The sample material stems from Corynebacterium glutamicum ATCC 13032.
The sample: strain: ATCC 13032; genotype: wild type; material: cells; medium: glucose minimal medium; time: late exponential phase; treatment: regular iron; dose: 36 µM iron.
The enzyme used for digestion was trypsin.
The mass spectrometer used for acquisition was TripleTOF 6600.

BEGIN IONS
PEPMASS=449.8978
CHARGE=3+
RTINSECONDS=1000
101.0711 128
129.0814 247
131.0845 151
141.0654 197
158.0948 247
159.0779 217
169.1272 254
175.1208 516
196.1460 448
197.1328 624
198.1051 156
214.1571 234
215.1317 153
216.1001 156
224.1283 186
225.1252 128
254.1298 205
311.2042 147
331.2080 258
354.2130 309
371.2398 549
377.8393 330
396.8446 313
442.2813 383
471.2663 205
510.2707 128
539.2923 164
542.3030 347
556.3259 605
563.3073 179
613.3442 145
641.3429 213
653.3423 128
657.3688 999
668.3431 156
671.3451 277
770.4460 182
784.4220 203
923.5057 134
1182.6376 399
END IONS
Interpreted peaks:
141.0654 → b(2)-H2O
158.0948 → y(1)-NH3
159.0779 → b(2)
175.1208 → y(1)
331.2080 → y(3)
471.2663 → y(5)-CH4SO
542.3030 → y(6)-CH4SO
613.3442 → b(6)
671.3451 → y(7)-CH4SO
1182.6376 → y(12)-CH4SO
Possible identities:
- TGANRLEAGM[Oxidation]VGR | probable
PTMs: oxidation on M10
Formula: C53H94N20O19S
Theoretical neutral mass: 1346.6725 Da
Precursor error: -0.7 ppm
Explained intensity: 26%
Cleavages seen: 4 of 12
Source protein: 3-oxoacyl-(Acyl-carrier-protein) synthase (Cgl0836, Q8NS46)
Position in protein: 2917-2929
Taxon: Corynebacterium glutamicum
Order not shown by the fragments: T1-G2, A3-L6, E7-M10, V11-G12